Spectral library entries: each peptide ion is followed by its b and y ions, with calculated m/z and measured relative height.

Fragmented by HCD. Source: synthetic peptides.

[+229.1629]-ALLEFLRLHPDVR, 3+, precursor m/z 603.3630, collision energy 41
175.119=25% <y1>
274.187=100% <y2>
301.207=9% <b1>
389.214=1% <y3>
414.291=9% <b2>
486.267=6% <y4>
527.375=8% <b3>
536.839=8% <b7++>
576.835=2% <y9++>
593.381=2% <b8++>
623.326=4% <y5>
656.418=14% <b4>
661.911=9% <b9++>
710.437=2% <b10++>
736.410=4% <y6>
767.951=28% <b11++>
803.486=9% <b5>
817.485=2% <b12++>
916.570=3% <b6>

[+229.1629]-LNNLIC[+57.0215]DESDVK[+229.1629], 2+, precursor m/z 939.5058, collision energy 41
343.254=50% <b1>
376.276=64% <y1>
457.297=47% <b2>
475.344=82% <y2>
571.340=100% <b3>
590.371=10% <y3>
677.403=15% <y4>
684.424=56% <b4>
797.508=18% <b5>
806.446=17% <y5>
921.473=7% <y6>
957.539=4% <b6>
1072.566=12% <b7>
1081.503=12% <y7>
1194.587=5% <y8>
1201.608=2% <b8>
1288.641=1% <b9>
1307.671=2% <y9>
1403.667=5% <b10>
1421.714=1% <y10>

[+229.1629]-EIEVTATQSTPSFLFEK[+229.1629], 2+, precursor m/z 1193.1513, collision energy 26
359.213=31% <b1>
376.276=59% <y1>
472.297=36% <b2>
505.318=27% <y2>
601.339=61% <b3>
652.387=33% <y3>
700.408=78% <b4>
765.471=17% <y4>
801.456=48% <b5>
872.493=49% <b6>
912.539=12% <y5>
973.540=44% <b7>
1096.624=100% <y7>
1101.599=32% <b8>
1197.672=15% <y8>
1284.704=33% <y9>
1289.679=28% <b10>
1412.762=14% <y10>
1513.810=13% <y11>

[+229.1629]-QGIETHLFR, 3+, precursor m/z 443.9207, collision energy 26
175.119=10% <y1>
286.669=65% <y4++>
322.187=35% <y2>
337.193=93% <y5++>
358.229=8% <b1>
401.714=10% <y6++>
415.250=44% <b2>
435.271=100% <y3>
448.245=40% <b6++>
486.767=3% <y8++>
504.787=12% <b7++>
528.334=54% <b3>
572.330=49% <y4>
578.322=5% <b8++>
657.377=76% <b4>
673.378=32% <y5>
758.425=38% <b5>
802.421=17% <y6>
972.526=3% <y8>

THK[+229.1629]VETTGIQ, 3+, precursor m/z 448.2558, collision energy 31
147.076=78% <y1>
239.114=13% <b2>
260.160=2% <y2>
298.690=14% <b3++>
348.224=12% <b4++>
412.745=24% <b5++>
463.269=11% <b6++>
513.793=6% <b7++>
542.303=100% <b8++>
596.372=7% <b3>
598.845=27% <b9++>
695.440=5% <b4>
824.483=6% <b5>
1083.600=4% <b8>

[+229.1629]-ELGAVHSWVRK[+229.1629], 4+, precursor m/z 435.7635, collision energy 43
266.692=1% <y2++>
316.226=3% <y3++>
347.877=2% <y6+++>
359.213=66% <b1>
376.276=21% <y1>
409.266=4% <y4++>
452.782=22% <y5++>
472.297=35% <b2>
521.311=11% <y6++>
529.318=100% <b3>
570.846=2% <y7++>
600.355=44% <b4>
634.875=1% <y9++>
699.424=7% <b5>
904.557=3% <y5>

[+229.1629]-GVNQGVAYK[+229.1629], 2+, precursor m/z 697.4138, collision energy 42
287.192=65% <b1>
376.276=100% <y1>
386.260=58% <b2>
500.303=50% <b3>
539.339=54% <y2>
610.376=54% <y3>
628.362=30% <b4>
685.383=84% <b5>
766.466=36% <y5>
784.451=46% <b6>
855.489=40% <b7>
1008.568=20% <y7>
1018.552=17% <b8>

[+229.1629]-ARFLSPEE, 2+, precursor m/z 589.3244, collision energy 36
148.060=21% <y1>
277.103=11% <y2>
359.234=14% <b4++>
374.156=100% <y3>
402.750=40% <b5++>
451.276=21% <b6++>
457.308=17% <b2>
461.188=19% <y4>
515.798=92% <b7++>
717.461=17% <b4>
804.493=46% <b5>
1030.588=21% <b7>

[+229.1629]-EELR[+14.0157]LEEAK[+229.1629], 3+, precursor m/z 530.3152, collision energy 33
359.213=8% <b1>
376.276=20% <y1>
386.232=13% <b4++>
409.745=2% <y5++>
442.774=3% <b5++>
447.313=37% <y2>
488.255=61% <b2>
507.295=29% <b6++>
551.345=100% <y7++>
571.816=22% <b7++>
576.355=36% <y3>
601.339=11% <b3>
607.335=6% <b8++>
615.866=11% <y8++>
705.398=23% <y4>
818.482=15% <y5>